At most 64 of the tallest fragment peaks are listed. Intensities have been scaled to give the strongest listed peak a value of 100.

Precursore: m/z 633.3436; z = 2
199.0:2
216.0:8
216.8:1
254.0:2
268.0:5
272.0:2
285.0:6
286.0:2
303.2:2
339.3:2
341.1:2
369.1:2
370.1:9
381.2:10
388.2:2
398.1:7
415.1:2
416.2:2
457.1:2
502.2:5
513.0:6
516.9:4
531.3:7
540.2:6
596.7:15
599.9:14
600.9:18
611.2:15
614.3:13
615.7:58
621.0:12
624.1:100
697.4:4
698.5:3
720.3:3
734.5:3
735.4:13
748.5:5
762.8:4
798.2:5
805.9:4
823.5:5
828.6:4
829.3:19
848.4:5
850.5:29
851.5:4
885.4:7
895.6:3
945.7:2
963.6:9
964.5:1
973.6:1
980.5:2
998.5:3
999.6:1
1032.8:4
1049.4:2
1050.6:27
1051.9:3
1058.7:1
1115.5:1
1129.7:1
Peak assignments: y2 268.0, y3 381.2, y7 735.4, y8 850.5, y9 963.6, y10 1050.6, b2 216.0, b3 303.2, b4 416.2, b5 531.3, b9 885.4, b10 998.5, b3-H2O 285.0, b4-H2O 398.1, b6-H2O 614.3, b10-H2O 980.5, a4 388.2, parent-H2O 2+ 624.1, y8 isotope 851.5, y9 isotope 964.5, b10 isotope 999.6
Proposed peptide: SQSIDTPGVISR[Label:13C(6)] 0.99
PTMs: a heavy SILAC label on R12; Elemental formula: C46[13C]6H90N16O20; Monoisotopic mass: 1264.6719 Da; Precursor error: +0.6 ppm; Bond coverage: 6 of 11; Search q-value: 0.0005

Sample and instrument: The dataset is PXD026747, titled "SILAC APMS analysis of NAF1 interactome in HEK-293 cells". Biological source: Homo sapiens. Experimental condition: strain: Flp-In T-REx 293; material: cells; time: 3 h induction. Protein cleavage by trypsin. Acquisition instrument: LTQ Orbitrap Elite. Low-resolution MS/MS; allow 0.5 m/z on fragment masses.